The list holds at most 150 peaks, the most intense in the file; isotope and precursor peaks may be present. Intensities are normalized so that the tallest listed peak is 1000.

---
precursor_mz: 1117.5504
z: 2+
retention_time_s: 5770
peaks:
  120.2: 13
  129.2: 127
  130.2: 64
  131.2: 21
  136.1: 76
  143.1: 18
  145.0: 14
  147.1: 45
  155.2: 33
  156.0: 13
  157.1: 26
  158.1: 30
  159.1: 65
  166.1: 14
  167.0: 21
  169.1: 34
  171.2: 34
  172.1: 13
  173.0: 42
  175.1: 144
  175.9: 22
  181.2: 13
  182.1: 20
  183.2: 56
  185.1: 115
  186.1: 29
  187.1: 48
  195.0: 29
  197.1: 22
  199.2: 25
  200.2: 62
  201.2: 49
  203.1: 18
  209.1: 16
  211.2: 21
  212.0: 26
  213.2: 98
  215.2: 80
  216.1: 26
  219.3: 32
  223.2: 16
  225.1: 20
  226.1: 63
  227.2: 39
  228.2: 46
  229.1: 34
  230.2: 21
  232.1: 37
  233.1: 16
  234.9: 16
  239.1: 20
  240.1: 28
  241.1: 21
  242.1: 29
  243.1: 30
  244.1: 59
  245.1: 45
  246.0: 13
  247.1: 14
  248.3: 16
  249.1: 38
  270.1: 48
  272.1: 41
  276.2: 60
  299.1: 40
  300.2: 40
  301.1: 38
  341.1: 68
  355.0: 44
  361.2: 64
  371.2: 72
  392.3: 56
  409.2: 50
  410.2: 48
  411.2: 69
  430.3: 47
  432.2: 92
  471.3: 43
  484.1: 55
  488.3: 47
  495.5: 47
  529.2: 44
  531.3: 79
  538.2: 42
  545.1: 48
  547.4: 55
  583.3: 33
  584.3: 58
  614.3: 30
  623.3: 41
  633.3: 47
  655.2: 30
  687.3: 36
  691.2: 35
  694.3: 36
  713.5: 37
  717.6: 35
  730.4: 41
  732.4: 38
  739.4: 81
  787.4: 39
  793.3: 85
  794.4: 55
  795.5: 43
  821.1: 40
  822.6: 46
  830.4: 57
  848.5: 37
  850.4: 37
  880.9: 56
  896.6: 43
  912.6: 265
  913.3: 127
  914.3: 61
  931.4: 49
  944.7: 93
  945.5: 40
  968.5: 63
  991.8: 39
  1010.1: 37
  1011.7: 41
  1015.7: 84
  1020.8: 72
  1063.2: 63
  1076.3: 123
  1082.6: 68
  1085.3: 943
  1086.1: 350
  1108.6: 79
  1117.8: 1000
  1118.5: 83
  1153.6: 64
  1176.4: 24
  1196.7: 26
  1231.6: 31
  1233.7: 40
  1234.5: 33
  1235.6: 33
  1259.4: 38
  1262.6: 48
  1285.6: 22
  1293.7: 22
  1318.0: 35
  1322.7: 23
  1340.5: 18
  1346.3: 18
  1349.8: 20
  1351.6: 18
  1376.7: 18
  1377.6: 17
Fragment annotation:
175.1  y1+
276.2  y2+
547.4  y5+
830.4  y8+
931.4  y9+
739.4  y14++
159.1  b2+
545.1  b6+
371.2  y3-H2O+
913.3  y9-H2O+
584.3  b7-H2O+
1285.6  b14-H2O+
787.4  a10+
1108.6  prec-H2O++
914.3  y9-H2O+ isotope
Plausible peptides:
1. TGGDDVGGVGIFEVTPDATGLTR 0.75

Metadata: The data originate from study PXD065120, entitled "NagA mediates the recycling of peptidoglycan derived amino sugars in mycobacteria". Biological source: Mycolicibacterium smegmatis. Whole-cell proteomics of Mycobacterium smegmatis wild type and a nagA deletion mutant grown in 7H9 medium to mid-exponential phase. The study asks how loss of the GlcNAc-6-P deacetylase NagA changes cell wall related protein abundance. Sample details: material: whole cells; medium: Middlebrook 7H9; time: mid-exponential phase (OD600 0.8); genotype: nagA deletion mutant. The proteins had been digested by trypsin. Mass spectrometer used: Orbitrap Fusion. Expect fragment mass errors of up to 0.5 m/z.